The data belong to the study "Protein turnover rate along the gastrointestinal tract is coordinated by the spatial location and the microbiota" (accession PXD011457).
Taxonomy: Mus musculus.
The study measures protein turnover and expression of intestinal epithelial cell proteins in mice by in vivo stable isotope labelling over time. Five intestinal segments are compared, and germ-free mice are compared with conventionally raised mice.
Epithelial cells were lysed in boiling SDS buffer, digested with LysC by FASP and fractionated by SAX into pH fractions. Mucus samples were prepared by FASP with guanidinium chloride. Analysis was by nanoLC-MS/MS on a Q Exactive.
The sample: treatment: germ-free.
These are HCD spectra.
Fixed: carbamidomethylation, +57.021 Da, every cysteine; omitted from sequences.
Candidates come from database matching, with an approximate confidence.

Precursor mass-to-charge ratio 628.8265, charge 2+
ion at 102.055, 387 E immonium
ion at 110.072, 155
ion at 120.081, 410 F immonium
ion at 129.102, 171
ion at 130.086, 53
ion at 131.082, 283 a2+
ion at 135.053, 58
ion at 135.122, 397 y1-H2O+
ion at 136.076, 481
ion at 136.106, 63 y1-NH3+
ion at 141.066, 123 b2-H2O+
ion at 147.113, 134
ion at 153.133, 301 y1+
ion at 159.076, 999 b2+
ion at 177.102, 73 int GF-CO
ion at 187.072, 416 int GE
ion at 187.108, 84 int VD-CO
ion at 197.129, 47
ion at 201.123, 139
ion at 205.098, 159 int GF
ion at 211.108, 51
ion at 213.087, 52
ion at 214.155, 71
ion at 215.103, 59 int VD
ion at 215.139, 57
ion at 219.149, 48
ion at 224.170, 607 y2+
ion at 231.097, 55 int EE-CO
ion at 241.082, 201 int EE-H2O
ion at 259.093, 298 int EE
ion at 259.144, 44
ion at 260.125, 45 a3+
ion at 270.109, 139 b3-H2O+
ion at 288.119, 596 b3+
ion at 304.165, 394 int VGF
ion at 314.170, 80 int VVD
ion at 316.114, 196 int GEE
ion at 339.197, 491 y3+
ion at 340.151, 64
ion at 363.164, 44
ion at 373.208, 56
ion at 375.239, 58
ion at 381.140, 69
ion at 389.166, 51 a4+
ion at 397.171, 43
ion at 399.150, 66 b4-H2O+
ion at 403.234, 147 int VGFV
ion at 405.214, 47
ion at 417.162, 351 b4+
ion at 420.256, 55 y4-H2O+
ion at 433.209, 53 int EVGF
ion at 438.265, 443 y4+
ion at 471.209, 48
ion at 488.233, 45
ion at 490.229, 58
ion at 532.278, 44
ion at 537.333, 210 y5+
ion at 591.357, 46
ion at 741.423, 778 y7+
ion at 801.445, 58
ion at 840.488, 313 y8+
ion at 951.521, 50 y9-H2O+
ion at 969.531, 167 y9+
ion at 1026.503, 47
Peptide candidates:
#1 TGEEVGFVVDAK(+6.02) - secure, 99%
PTMs: a heavy SILAC label on K12
Mass error: -0.6 ppm
Share of listed intensity explained: 81%
Protein match: Filamin-B (Flnb, Q80X90)
Taxon: Mus musculus
Precursor neutral mass: 1255.638 Da